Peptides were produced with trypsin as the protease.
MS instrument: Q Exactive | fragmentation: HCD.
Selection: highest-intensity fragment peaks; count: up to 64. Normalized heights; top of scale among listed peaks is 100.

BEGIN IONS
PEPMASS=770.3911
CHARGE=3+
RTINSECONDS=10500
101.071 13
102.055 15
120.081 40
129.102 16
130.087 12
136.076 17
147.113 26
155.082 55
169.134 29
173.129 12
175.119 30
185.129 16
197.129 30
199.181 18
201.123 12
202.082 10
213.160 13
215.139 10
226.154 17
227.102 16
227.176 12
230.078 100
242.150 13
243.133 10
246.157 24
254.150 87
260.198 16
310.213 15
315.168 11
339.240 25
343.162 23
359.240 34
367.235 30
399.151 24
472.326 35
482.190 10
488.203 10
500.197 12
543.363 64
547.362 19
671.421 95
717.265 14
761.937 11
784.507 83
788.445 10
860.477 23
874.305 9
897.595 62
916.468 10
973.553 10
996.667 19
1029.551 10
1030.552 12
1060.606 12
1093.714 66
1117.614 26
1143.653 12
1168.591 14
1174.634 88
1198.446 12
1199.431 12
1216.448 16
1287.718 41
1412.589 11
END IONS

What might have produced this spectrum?
DNLGSDDPEGDTPVLLQAILAR (99%)

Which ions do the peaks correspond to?
imm Q: 101.07
imm E: 102.06
internal PV-CO: 169.13
y1: 175.12
internal AI: 185.13
internal PV: 197.13
internal LL-CO: 199.18
a2: 202.08
internal VL: 213.16
internal PE: 227.10
internal LL: 227.18
b2: 230.08
internal LQ: 242.15
y2: 246.16
internal PVL: 310.21
a3: 315.17
b3: 343.16
y3: 359.24
internal DPEG: 399.15
y4: 472.33
internal PEGDT: 500.20
y5: 543.36
y10(2+): 547.36
y6: 671.42
b7: 717.27
y7: 784.51
y15-NH3(2+): 788.45
y8: 897.60
y9: 996.67
y10: 1093.71
b12-H2O: 1198.45
b12-NH3: 1199.43
b14: 1412.59

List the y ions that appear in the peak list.
y1, y2, y3, y4, y5, y6, y7, y8, y9 and y10.

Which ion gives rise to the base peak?
That's b2 at m/z 230.078, in other words the first 2 residues (DN), charge 1+.

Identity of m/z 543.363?
The ion at m/z 543.363 is y5, corresponding to the last 5 residues (AILAR), charge 1+.